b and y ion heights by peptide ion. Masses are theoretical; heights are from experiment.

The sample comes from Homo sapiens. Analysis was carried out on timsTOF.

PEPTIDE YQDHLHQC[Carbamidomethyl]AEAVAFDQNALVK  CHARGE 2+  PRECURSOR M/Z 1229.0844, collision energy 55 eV
```
359.265 (41) = y3
544.215 (52) = b4
544.345 (100) = y5
657.299 (43) = b5
787.431 (68) = y7
1005.536 (44) = y9
```

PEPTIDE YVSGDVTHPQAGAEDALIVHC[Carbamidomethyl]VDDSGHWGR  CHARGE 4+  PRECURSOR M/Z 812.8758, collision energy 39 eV
```
263.139 (96) = b2
350.171 (32) = b3
418.220 (53) = y3
522.219 (27) = b5
555.279 (38) = y4
612.300 (62) = y5
663.276 (34) = y11++
699.332 (100) = y6
712.810 (90) = y12++
769.352 (29) = y13++
814.359 (58) = y7
859.394 (26) = b8
861.412 (69) = y15++
918.926 (67) = y16++
929.386 (45) = y8
1028.454 (18) = y9
1031.005 (46) = b20++
1047.477 (41) = y19++
1082.995 (34) = y20++
1084.506 (45) = b10
1147.024 (25) = y21++
1188.485 (32) = y10
1195.551 (80) = y22++
1325.544 (17) = y11
1424.612 (46) = y12
```

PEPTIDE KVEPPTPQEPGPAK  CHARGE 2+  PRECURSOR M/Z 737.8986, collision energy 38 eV
```
357.213 (96) = b3
469.277 (100) = y5
652.366 (47) = b6
823.431 (81) = y8
877.478 (90) = b8
1006.520 (73) = b9
1021.531 (65) = y10
1118.584 (69) = y11
1328.684 (65) = b13
```

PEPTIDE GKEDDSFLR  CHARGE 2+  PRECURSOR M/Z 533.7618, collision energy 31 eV
```
288.203 (21) = y2
315.166 (16) = b3
435.271 (24) = y3
522.303 (100) = y4
637.330 (42) = y5
752.357 (84) = y6
881.400 (62) = y7
```

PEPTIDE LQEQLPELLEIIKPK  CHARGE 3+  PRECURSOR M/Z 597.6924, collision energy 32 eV
```
371.193 (89) = b3
485.345 (100) = y4
590.371 (67) = y10++
727.471 (76) = y6
838.430 (22) = b7
840.555 (63) = y7
951.515 (50) = b8
```

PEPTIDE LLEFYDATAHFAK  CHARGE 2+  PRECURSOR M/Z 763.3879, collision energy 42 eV
```
227.175 (82) = b2
356.218 (41) = b3
502.277 (100) = y4
503.286 (25) = b4
573.314 (91) = y5
674.362 (65) = y6
745.399 (84) = y7
860.426 (76) = y8
1023.489 (48) = y9
1024.499 (22) = b9
1170.558 (75) = y10
1299.600 (45) = y11
```